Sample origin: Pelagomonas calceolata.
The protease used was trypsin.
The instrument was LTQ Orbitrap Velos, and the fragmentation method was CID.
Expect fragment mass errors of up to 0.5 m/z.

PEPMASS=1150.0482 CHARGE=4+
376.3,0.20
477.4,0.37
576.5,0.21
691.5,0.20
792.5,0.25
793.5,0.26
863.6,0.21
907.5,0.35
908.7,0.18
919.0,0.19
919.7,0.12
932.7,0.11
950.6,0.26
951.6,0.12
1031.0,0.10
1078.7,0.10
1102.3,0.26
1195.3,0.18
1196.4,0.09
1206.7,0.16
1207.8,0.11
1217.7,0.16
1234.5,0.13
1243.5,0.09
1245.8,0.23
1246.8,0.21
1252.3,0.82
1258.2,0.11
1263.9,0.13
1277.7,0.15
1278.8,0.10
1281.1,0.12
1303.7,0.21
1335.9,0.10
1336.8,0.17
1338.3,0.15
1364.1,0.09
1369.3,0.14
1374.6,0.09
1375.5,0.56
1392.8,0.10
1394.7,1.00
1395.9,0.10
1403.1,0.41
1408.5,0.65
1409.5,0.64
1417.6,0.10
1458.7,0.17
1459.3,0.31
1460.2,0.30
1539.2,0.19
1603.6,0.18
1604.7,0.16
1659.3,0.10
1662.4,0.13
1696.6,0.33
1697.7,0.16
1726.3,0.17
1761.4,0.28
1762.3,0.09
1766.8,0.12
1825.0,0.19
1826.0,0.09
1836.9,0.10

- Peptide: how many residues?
  It has 39 residues.

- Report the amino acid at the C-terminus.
  That is lysine (K).

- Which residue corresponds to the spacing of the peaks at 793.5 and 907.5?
  The residue mass of asparagine (N) is 114.0, which matches the gap of 114.0.

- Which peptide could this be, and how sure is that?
  [+229.1629]-VDYGENPC[+57.0215]IDSTGQAPLRADLGDIEC[+57.0215]EDAGAQSATDVTK[+229.1629] (prob. 0.99)

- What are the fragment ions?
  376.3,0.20 y1
477.4,0.37 y2
576.5,0.21 y3
691.5,0.20 y4
792.5,0.25 y5
793.5,0.26 b5
863.6,0.21 y6
907.5,0.35 b6
908.7,0.18 none
919.0,0.19 b15^2
919.7,0.12 none
932.7,0.11 y7-18
950.6,0.26 y7
951.6,0.12 y7 iso1
1031.0,0.10 none
1078.7,0.10 y8
1102.3,0.26 b18^2
1195.3,0.18 b20^2
1196.4,0.09 none
1206.7,0.16 y10
1207.8,0.11 y10 iso1
1217.7,0.16 none
1234.5,0.13 none
1243.5,0.09 none
1245.8,0.23 none
1246.8,0.21 none
1252.3,0.82 none
1258.2,0.11 none
1263.9,0.13 none
1277.7,0.15 y11
1278.8,0.10 y11 iso1
1281.1,0.12 none
1303.7,0.21 none
1335.9,0.10 none
1336.8,0.17 none
1338.3,0.15 none
1364.1,0.09 none
1369.3,0.14 none
1374.6,0.09 none
1375.5,0.56 none
1392.8,0.10 y12
1394.7,1.00 none
1395.9,0.10 none
1403.1,0.41 none
1408.5,0.65 none
1409.5,0.64 none
1417.6,0.10 none
1458.7,0.17 b25^2
1459.3,0.31 none
1460.2,0.30 none
1539.2,0.19 b26^2
1603.6,0.18 y29^2 or b27^2
1604.7,0.16 none
1659.3,0.10 none
1662.4,0.13 none
1696.6,0.33 b29^2
1697.7,0.16 none
1726.3,0.17 none
1761.4,0.28 none
1762.3,0.09 none
1766.8,0.12 none
1825.0,0.19 none
1826.0,0.09 none
1836.9,0.10 b15 or y33-18^2